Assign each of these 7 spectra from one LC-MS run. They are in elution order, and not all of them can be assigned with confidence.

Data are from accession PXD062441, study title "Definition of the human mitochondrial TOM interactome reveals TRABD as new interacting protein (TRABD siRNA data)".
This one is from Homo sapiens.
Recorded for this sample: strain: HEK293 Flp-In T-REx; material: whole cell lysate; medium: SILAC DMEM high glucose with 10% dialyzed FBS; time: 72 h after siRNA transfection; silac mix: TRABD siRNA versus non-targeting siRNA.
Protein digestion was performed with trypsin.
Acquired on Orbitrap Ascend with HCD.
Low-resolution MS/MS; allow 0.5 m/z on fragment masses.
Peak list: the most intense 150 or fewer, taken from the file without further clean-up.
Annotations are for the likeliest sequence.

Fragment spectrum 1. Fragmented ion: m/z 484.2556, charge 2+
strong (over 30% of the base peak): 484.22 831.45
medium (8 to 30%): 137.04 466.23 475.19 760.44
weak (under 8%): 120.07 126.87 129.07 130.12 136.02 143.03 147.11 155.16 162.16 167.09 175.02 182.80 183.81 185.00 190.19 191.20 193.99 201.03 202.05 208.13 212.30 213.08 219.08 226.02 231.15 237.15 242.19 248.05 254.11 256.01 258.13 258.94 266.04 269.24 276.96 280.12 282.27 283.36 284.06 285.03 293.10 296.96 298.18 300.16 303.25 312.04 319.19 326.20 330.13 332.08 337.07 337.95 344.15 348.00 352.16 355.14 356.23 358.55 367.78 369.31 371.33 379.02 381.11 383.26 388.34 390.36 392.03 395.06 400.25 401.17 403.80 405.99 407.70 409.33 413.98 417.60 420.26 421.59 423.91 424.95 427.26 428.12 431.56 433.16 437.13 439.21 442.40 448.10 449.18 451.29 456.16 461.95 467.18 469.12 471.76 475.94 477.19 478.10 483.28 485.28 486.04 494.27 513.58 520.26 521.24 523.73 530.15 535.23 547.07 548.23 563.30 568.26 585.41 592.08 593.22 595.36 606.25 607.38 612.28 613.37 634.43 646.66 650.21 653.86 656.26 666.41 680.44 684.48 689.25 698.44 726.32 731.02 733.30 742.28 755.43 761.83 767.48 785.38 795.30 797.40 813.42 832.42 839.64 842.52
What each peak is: 831.45 (y7), 137.04 (y1-H2O), 760.44 (y6), 475.19 (precursor-H2O 2+), 466.23 (b4-H2O or y4-H2O), 155.16 (y1), 284.06 (y2), 813.42 (b7), 832.42 (y7 isotope), 190.19 (b2-H2O), 208.13 (b2), 120.07 (immonium F)
Leading candidate: K[+8.0142]AFEEAEK[+8.0142] - 0.99
Share of listed intensity explained: 30%; Backbone bonds with an ion: 4 of 7; Protein: Transitional endoplasmic reticulum ATPase (VCP, P55072); Neutral mass: 966.497 Da; Order not fixed by the main ion series: F3-A6

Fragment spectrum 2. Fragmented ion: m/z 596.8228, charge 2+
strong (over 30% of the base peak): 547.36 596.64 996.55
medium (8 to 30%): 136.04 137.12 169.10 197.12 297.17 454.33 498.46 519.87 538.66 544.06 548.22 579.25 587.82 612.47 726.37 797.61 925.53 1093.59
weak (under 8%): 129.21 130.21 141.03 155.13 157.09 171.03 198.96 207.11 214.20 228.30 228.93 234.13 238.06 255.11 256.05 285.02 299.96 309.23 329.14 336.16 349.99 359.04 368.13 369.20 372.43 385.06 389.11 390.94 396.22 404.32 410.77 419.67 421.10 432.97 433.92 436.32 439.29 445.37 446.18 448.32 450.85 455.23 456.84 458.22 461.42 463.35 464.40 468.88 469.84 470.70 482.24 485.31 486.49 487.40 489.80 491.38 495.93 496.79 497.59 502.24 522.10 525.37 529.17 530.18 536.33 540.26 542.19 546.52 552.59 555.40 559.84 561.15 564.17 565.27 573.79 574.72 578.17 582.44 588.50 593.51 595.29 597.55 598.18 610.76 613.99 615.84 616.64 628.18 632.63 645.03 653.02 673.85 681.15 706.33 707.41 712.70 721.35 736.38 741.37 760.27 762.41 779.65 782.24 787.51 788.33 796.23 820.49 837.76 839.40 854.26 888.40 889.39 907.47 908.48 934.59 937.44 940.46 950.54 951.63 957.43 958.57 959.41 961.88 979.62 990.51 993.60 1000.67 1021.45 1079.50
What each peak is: 547.36 (y11 2+), 996.55 (y10), 454.33 (y4), 797.61 (y8), 726.37 (y7), 587.82 (precursor-H2O 2+), 925.53 (y9), 169.10 (a2), 612.47 (y6), 197.12 (b2), 1093.59 (y11), 489.80 (y10-H2O 2+), 436.32 (y4-H2O), 908.48 (y9-NH3), 396.22 (b4), 155.13 (y1), 455.23 (y4 isotope), 555.40 (y5), 907.47 (y9-H2O), 439.29 (a5), 937.44 (b10), 721.35 (b8-H2O)
Leading candidate: VPAQANGTPTTK[+8.0142] - 0.99
Share of listed intensity explained: 32%; Backbone bonds with an ion: 10 of 11; Protein: Myb-binding protein 1A (MYBBP1A, Q9BQG0); Neutral mass: 1191.631 Da; Order not fixed by the main ion series: P9-T10

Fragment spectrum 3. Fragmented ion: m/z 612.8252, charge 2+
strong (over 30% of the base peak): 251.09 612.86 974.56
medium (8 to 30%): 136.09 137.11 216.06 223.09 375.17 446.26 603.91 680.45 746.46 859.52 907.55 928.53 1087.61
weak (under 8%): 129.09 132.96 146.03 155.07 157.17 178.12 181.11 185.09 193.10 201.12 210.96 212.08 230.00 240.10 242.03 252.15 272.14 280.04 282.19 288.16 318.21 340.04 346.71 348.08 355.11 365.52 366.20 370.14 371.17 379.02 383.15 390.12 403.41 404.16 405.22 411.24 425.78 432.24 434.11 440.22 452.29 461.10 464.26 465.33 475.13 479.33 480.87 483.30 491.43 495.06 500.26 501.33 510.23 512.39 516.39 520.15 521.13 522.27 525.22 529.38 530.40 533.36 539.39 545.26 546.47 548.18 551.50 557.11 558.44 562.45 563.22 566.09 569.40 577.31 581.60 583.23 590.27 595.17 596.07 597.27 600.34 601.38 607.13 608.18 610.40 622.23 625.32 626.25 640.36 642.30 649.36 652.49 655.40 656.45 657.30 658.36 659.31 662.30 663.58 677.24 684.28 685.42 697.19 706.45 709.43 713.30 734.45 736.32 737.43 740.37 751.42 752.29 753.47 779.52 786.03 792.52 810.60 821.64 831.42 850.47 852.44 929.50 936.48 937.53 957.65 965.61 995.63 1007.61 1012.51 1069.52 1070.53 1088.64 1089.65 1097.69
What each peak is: 974.56 (y9), 251.09 (b2), 223.09 (a2), 1087.61 (y10), 136.09 (immonium Y), 446.26 (y4), 375.17 (y3), 859.52 (y8), 680.45 (b6), 603.91 (precursor-H2O 2+), 746.46 (y7), 907.55 (b9), 155.07 (y1), 366.20 (b3), 779.52 (b7), 318.21 (y2), 545.26 (y5), 479.33 (b4), 1088.64 (y10 isotope), 659.31 (y6), 751.42 (a7), 850.47 (b8), 662.30 (b6-H2O), 1070.53 (b10)
Leading candidate: HLDLSNVAGYK[+8.0142] - 0.99
Share of listed intensity explained: 37%; Backbone bonds with an ion: 10 of 10; Protein: Protein kinase C and casein kinase substrate in neurons protein 2 (PACSIN2, Q9UNF0); Neutral mass: 1223.636 Da; Order not fixed by the main ion series: none

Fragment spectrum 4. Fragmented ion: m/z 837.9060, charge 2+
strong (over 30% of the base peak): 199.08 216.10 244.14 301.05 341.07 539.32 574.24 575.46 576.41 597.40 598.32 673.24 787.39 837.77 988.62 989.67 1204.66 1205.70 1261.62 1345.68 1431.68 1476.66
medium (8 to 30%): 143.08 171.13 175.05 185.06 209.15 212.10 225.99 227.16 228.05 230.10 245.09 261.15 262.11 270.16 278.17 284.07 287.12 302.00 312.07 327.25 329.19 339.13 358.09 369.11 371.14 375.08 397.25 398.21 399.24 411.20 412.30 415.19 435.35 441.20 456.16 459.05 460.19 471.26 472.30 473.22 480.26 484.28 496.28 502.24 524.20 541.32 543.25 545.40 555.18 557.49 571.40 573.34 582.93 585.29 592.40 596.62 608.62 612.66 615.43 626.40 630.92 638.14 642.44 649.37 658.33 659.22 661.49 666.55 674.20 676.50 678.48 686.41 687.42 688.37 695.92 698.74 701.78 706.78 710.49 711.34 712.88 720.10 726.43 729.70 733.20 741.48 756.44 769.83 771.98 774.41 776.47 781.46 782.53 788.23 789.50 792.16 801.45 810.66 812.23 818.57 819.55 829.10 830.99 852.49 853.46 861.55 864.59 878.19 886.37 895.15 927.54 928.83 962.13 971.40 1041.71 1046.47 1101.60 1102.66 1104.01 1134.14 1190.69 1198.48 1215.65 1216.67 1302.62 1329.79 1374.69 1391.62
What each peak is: 216.10 (a1), 1261.62 (y12), 301.05 (b2), 244.14 (y2 or b1), 787.39 (y7), 673.24 (y6), 574.24 (y5), 1204.66 (y11), 1431.68 (y14), 829.10 (precursor-H2O 2+), 886.37 (y8), 1374.69 (y13), 788.23 (y7 isotope), 1046.47 (y9), 1101.60 (b10), 674.20 (y6 isotope), 471.26 (b4)
Leading candidate: [+57.0215]-WGLGGTC[+57.0215]VNVGC[+57.0215]IPK - 0.70 or another sequence or form - 0.30
Neutral mass: 1673.797 Da

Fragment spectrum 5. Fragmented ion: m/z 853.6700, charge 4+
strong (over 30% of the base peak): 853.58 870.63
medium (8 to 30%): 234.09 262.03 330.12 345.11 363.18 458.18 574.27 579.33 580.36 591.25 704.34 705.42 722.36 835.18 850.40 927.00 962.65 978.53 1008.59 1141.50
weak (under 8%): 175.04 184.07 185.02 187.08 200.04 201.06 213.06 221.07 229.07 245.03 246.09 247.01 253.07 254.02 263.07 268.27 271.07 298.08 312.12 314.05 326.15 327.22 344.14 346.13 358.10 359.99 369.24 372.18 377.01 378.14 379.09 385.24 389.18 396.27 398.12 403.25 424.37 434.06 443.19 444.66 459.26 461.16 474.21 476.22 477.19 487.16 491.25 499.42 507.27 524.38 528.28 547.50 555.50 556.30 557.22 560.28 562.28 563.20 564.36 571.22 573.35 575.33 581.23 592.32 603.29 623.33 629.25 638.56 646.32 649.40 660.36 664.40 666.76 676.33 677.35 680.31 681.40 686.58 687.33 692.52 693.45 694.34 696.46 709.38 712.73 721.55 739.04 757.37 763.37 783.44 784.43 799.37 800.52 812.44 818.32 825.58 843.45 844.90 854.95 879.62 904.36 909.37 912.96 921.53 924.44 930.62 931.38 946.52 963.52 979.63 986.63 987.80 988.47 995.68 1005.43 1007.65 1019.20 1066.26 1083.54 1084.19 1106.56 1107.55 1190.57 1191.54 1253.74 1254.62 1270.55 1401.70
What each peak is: none made
Leading candidate: none found
Neutral mass: 3410.651 Da

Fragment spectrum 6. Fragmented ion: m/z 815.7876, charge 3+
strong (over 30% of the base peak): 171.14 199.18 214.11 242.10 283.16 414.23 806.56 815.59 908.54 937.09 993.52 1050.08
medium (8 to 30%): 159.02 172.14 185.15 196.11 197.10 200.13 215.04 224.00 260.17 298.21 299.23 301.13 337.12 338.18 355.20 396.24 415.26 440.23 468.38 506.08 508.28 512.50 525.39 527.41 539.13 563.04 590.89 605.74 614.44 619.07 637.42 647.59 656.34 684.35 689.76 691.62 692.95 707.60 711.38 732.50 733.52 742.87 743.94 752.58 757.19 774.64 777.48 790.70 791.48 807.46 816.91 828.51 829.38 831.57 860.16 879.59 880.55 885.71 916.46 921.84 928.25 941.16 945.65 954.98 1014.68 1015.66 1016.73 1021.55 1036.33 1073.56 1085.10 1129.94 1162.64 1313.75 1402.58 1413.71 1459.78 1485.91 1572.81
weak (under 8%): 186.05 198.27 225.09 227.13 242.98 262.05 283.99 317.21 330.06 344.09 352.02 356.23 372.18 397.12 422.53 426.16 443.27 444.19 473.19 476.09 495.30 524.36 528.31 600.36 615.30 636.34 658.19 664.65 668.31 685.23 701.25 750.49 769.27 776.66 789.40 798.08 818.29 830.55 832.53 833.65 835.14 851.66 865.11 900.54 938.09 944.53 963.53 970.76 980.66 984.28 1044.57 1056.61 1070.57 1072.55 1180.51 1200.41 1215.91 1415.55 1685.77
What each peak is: none made
Leading candidate: no reliable match
Neutral mass: 2444.341 Da

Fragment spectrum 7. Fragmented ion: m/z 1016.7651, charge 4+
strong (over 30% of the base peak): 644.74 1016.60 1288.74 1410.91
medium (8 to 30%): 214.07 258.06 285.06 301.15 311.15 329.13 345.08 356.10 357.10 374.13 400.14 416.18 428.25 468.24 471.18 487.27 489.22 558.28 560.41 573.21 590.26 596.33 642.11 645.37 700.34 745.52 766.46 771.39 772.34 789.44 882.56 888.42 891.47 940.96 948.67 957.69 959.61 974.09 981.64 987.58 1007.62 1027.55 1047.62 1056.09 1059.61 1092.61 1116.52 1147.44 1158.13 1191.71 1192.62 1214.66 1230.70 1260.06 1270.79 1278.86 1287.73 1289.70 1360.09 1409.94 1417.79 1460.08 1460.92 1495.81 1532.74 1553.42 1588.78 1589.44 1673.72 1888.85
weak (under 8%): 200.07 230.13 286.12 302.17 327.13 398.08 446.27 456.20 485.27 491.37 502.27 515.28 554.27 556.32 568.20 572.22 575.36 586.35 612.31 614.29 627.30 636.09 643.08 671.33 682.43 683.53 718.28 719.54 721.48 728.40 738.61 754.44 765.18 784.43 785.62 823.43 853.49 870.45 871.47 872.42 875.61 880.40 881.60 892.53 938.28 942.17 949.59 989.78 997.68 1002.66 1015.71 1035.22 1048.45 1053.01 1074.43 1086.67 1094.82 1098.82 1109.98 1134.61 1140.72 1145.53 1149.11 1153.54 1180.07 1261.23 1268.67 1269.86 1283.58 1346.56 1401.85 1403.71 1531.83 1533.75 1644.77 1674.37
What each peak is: 644.74 (y12 2+), 1288.74 (y12), 1410.91 (y25 2+), 1158.13 (y21 2+), 1588.78 (y29 2+), 700.34 (b8-H2O), 1495.81 (y27 2+), 1191.71 (y11), 882.56 (y8), 789.44 (b9), 1553.42 (y28 2+), 374.13 (b5), 1059.61 (y29 3+), 1214.66 (y22 2+), 981.64 (y9), 1056.09 (y19 2+), 1289.70 (y12 isotope), 940.96 (y25 3+), 1417.79 (y13), 1192.62 (y11 isotope), 745.52 (y7), 771.39 (b9-H2O), 1278.86 (y23 2+), 888.42 (b10), 489.22 (b6), 987.58 (y18 2+), 1116.52 (y31 3+), 590.26 (b7), 214.07 (b3-H2O), 959.61 (b11), 1270.79 (y12-H2O), 974.09 (y26 3+), 502.27 (y4), 871.47 (b10-NH3), 1094.82 (y10), 870.45 (b10-H2O), 1074.43 (b12), 718.28 (b8), 1531.83 (y14), 491.37 (y9 2+), 1145.53 (b13)
Leading candidate: SGSAADTQAVADAVTYQLGFHSIELNEPPLVHTAASLFK[+8.0142] - 0.99
Share of listed intensity explained: 40%; Backbone bonds with an ion: 24 of 38; Protein: Proteasome subunit beta type-6 (PSMB6, P28072); Neutral mass: 4063.031 Da; Order not fixed by the main ion series: S1-A5, T15-Y16, G19-F20, S22-L25, T33-A35, S36-K39